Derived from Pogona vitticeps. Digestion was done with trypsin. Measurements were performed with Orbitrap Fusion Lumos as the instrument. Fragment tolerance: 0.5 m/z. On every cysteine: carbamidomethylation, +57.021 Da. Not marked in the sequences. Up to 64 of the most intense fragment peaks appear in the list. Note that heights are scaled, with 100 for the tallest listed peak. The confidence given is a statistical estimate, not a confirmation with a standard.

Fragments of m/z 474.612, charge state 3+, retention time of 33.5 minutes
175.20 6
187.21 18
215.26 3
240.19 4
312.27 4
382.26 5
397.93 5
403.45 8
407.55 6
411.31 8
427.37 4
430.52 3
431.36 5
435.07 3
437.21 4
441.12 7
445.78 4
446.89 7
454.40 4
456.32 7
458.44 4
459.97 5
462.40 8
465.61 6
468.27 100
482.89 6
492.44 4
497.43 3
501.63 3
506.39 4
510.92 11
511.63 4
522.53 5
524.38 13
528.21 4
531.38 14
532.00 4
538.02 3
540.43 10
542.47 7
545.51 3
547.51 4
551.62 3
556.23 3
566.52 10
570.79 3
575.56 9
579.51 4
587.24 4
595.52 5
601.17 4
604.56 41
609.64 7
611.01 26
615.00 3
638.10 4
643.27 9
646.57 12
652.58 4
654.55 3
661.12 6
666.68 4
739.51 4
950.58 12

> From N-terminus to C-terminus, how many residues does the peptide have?
12 residues.

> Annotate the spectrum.
175.20 y1 +R, 312.27 y2 +H, 411.31 y3 +V, 524.38 y4 +L, 739.51 y6 +SK, 427.37 y7^2 +N, 950.58 y8 +P, 540.43 y9^2 +E, 604.56 y10^2 +K, 403.45 y10^3, 661.12 y11^2 +L, 215.26 b2 +TL, 531.38 y9-H2O^2, 187.21 a2, 468.27 parent-H2O^3

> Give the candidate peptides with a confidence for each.
TLKEPNSKLVHR
Conf.: 99%

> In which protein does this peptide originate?
Band 4.1-like protein 1 isoform X1 (EPB41L1, A0ABM5G606), residues 521 to 532.

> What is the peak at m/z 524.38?
The identity of the m/z 524.38 peak is y4: the last 4 residues (LVHR), charge 1+.